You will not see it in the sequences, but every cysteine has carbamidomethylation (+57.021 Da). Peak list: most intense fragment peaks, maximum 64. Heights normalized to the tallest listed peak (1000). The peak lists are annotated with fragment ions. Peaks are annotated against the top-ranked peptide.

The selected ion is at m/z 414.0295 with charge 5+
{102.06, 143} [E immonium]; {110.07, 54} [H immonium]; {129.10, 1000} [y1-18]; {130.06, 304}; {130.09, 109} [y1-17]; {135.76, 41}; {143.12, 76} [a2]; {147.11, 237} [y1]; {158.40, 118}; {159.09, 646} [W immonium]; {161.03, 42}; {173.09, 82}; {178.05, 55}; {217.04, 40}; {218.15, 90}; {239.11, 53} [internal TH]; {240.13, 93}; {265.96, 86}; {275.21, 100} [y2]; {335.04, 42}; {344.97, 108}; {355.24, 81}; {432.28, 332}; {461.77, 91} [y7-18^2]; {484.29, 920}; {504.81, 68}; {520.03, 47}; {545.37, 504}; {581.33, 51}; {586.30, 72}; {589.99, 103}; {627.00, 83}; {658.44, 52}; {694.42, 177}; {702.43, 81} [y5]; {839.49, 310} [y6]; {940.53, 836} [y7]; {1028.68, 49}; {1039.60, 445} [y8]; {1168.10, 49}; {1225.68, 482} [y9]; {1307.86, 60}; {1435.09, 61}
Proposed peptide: VAEKIDGQWVTHQWLKK 0.90
PTMs: none; Chemical formula: C96H148N26O25; Theoretical neutral mass: 2065.1109 Da; Share of listed intensity explained: 55%; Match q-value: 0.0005; Source protein: 2,3,4,5-tetrahydropyridine-2,6-dicarboxylate N-succinyltransferase (dapD, Q8X8Y7); Residues: 45-61; Species: Escherichia coli

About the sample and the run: Sample species: Escherichia coli. The sample: strain: chi1488 (minicell-producing); material: minicells (cell poles); extract: anti-GFP pull-down of MS2-GFP-bound RNA, on-bead tryptic digest. Enzyme used for proteolysis: trypsin. Spectrometer: Q Exactive Plus. Fragment m/z values are singly charged equivalents where a charge could be assigned, and as recorded otherwise.